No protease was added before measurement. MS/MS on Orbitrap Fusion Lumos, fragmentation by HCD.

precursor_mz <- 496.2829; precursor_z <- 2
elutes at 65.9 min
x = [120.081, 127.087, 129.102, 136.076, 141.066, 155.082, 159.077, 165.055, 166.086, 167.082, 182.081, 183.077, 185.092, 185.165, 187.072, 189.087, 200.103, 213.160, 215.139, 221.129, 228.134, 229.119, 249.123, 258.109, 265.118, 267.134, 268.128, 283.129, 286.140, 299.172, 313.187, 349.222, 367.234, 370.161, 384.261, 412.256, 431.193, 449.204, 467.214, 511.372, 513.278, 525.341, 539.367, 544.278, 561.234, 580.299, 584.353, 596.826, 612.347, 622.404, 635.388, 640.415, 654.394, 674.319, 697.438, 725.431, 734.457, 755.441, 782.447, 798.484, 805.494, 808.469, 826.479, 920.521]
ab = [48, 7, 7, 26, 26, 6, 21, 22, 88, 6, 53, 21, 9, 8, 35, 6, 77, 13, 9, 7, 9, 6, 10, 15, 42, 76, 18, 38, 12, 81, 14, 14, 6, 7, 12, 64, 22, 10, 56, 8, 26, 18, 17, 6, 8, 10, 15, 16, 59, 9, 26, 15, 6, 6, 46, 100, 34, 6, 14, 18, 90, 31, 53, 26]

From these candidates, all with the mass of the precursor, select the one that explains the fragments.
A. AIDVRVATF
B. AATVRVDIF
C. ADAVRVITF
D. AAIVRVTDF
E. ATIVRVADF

Option C.

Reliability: almost certain, 99%
Explained peaks: 120.081 immonium F, 159.077 a2, 166.086 y1, 185.165 int(VI-CO), 187.072 b2, 213.160 int(VI), 215.139 int(IT), 249.123 y2-H2O, 258.109 b3, 267.134 y2, 286.140 int(DAV), 513.278 b5, 584.353 a6, 612.347 b6, 635.388 y5, 697.438 a7, 725.431 b7, 734.457 y6, 798.484 a8, 805.494 y7, 808.469 b8-H2O, 826.479 b8, 920.521 y8